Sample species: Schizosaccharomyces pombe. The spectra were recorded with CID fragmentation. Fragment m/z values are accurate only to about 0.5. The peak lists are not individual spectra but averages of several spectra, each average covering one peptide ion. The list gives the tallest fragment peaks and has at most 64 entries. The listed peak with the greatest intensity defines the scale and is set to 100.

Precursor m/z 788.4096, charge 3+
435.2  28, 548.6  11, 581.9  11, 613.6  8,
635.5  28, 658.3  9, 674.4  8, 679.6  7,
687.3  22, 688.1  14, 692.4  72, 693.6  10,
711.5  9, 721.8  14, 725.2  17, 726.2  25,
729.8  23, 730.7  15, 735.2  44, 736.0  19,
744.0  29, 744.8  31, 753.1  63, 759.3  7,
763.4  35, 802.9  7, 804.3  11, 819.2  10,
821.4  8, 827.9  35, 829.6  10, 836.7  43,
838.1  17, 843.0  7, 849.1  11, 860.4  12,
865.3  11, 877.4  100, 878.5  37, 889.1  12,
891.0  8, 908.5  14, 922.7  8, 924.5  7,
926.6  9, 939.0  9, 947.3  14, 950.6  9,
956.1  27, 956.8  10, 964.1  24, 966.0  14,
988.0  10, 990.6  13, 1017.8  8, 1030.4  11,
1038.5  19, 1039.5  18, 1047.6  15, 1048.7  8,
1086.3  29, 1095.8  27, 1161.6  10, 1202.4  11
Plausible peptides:
- DVHFIISQDFNGINAGSLFIR [very high, 99%]
Chemical formula: C108H163N29O31
Bonds covered: 8 of 20
From protein: Alpha-1,2-galactosyltransferase (gma12, Q09174)
Protein's organism: Schizosaccharomyces pombe
Order not fixed by the main ion series: D1-F10, G16-S17, F19-R21
Peak assignments:
ion	m/z
y3	435.2
b12²⁺	687.3
y6	692.4
y6 13C	693.6
b13²⁺	744.0
y7	763.4
b15-H2O²⁺ or b15-NH3²⁺	827.9
b15²⁺	836.7
y8-NH3	860.4
y8	877.4
y8 13C	878.5
b17²⁺	908.5
b18-H2O²⁺	956.1
y9	990.6
b19²⁺ or b9-NH3	1038.5
y10	1047.6
y10 13C	1048.7
y11	1161.6